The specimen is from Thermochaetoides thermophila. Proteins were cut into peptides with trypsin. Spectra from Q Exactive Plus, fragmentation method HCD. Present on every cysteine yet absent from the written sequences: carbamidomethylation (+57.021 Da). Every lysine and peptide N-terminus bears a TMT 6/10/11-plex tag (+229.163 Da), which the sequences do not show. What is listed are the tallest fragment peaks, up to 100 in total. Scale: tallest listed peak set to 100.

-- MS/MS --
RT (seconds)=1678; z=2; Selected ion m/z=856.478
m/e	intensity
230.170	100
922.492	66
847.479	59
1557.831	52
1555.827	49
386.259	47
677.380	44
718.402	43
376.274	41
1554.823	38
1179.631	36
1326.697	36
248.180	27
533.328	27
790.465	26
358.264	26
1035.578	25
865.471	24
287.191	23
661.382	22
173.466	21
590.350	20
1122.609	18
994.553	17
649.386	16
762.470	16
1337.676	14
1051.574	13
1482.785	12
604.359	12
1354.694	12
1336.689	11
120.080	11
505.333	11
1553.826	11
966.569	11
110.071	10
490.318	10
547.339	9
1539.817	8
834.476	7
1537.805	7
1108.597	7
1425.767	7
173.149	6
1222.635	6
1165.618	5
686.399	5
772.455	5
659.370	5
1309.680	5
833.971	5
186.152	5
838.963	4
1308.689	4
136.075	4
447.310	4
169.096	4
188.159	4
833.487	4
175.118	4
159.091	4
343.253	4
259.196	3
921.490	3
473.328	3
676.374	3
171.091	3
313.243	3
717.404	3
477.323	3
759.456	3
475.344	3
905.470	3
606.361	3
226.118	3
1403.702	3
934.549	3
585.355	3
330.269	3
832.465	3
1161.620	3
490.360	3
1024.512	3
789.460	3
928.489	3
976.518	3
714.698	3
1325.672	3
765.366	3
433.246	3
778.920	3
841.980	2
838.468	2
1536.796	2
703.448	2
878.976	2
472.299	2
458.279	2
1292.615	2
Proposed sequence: GVFGSLGFGGGGNK, confident
Theoretical neutral mass: 1710.9459 Da; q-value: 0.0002; Order taken from the database: none
Marked peaks: {"376.27": "y1", "490.32": "y2", "547.34": "y3", "604.36": "y4", "661.38": "y5", "718.40": "y6", "865.47": "y7", "922.49": "y8", "1035.58": "y9", "1122.61": "y10", "1179.63": "y11", "1326.70": "y12", "1425.77": "y13", "287.19": "b1", "386.26": "b2", "533.33": "b3", "590.35": "b4", "677.38": "b5", "790.47": "b6", "847.48": "b7", "994.55": "b8", "1051.57": "b9", "1108.60": "b10", "1165.62": "b11", "1222.64": "b12", "1336.69": "b13", "905.47": "y8-17", "1161.62": "y11-18", "1308.69": "y12-18", "1309.68": "y12-17", "659.37": "b5-18", "772.46": "b6-18", "259.20": "a1", "358.26": "a2", "505.33": "a3", "649.39": "a5", "762.47": "a6", "120.08": "F immonium", "230.17": "whole tag"}